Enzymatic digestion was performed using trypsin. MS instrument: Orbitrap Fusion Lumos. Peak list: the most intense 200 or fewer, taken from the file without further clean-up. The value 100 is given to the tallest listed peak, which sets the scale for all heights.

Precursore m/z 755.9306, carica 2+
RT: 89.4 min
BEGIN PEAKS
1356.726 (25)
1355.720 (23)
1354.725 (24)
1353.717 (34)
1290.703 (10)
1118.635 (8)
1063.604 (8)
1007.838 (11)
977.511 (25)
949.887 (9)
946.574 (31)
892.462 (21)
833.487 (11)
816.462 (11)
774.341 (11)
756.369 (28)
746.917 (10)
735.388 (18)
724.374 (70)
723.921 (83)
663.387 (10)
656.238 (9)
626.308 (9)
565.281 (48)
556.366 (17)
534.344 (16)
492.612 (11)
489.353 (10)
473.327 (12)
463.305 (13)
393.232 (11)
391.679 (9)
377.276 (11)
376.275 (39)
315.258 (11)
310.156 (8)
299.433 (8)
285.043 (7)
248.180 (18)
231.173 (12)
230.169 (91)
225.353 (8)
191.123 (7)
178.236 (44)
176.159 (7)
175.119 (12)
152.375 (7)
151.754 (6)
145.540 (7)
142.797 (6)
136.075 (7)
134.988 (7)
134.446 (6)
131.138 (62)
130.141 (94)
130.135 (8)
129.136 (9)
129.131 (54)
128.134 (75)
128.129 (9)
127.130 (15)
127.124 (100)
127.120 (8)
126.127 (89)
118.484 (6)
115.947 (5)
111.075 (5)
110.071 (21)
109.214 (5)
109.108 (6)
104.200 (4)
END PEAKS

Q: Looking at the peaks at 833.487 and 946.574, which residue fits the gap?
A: Taking the difference yields 113.087, in agreement with leucine or isoleucine (L/I), residue mass 113.084.

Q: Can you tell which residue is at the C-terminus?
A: Lysine, i.e. K.

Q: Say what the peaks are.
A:
376.275 y1 +K(tmt)
463.305 y2 +S
534.344 y3 +A
663.387 y4 +E
833.487 y6 +GL
946.574 y7 +L
393.232 b1 +(tmt)-Y
565.281 b3 +GD
735.388 b5 +LG
977.511 b7 +LE
816.462 y6-NH3
746.917 precursor-H2O^2+
136.075 Y immonium
230.169 cleaved tag
126.127 reporter ion
127.120 reporter ion
127.124 reporter ion
127.130 reporter ion
128.129 reporter ion
128.134 reporter ion
129.131 reporter ion
129.136 reporter ion
130.135 reporter ion
130.141 reporter ion
131.138 reporter ion
231.173 cleaved tag isotope
377.276 y1 isotope

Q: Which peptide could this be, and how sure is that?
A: (tmt)-YGDLGLEASK(tmt) (confidence 99%)

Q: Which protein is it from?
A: LIM domain-containing protein 1 (LIMD1, A0ABI8ALB1), residues 4 to 13.